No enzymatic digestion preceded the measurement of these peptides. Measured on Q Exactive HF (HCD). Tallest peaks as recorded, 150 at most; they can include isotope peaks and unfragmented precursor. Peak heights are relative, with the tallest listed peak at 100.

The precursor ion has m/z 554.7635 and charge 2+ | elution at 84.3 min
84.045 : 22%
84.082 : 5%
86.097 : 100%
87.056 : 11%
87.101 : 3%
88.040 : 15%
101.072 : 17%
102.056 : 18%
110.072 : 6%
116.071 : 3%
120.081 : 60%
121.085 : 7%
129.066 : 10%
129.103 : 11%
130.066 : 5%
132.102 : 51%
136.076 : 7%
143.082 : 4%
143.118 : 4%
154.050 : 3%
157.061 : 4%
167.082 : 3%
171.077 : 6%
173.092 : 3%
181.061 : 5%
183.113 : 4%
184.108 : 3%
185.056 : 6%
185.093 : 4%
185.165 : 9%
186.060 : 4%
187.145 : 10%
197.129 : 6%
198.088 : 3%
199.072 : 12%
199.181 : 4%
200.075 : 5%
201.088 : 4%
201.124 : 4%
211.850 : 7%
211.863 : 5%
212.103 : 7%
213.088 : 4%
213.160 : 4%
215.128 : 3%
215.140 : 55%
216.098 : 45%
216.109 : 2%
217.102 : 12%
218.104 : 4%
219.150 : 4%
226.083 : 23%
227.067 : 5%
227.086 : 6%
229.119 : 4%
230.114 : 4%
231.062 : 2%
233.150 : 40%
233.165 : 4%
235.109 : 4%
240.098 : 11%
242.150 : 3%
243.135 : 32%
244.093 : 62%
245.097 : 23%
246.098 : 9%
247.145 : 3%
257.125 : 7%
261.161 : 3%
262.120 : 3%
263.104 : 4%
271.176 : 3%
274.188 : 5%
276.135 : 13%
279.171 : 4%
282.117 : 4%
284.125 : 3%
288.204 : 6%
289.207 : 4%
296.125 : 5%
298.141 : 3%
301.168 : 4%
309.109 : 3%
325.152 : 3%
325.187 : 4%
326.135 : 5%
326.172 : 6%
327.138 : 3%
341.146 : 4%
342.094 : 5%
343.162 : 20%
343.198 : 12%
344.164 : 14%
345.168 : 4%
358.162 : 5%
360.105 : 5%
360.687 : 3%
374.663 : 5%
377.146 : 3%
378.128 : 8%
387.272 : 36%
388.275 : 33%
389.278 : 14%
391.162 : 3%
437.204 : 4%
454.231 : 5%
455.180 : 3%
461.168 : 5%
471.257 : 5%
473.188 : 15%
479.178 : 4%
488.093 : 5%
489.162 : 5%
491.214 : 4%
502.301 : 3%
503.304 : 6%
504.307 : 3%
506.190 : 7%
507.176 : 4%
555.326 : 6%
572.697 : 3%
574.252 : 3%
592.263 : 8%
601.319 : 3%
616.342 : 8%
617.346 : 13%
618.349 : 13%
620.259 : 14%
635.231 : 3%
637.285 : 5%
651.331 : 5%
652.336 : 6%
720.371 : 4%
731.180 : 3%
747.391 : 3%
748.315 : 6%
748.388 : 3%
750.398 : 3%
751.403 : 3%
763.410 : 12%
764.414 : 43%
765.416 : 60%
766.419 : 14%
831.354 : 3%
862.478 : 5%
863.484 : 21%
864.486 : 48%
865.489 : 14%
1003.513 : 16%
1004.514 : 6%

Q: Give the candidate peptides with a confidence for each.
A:
- LEDDFQQTL, 99%

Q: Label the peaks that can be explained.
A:
84.05 → immonium E-H2O
86.10 → immonium L/I
87.10 → immonium L/I isotope
88.04 → immonium D
101.07 → immonium Q
102.06 → immonium E
120.08 → immonium F
121.09 → immonium F isotope
132.10 → y1
215.14 → a2
233.15 → y2
243.14 → b2
342.09 → internal EDD-H2O
343.20 → y3-H2O
358.16 → b3
360.11 → internal EDD
378.13 → internal DDF
391.16 → internal DFQ
455.18 → b4-H2O
471.26 → y4-H2O
473.19 → b4
506.19 → internal DDFQ
507.18 → internal EDDF
592.26 → a5
620.26 → b5
748.32 → b6
Apparently also in the isolation window: NEVFNDVRL, 2+, precursor 553.29. Ions: b2 244.09, y2 288.20, b3 343.16, y3 387.27, y4 502.30, y5 616.34, y6 763.41, y7 862.48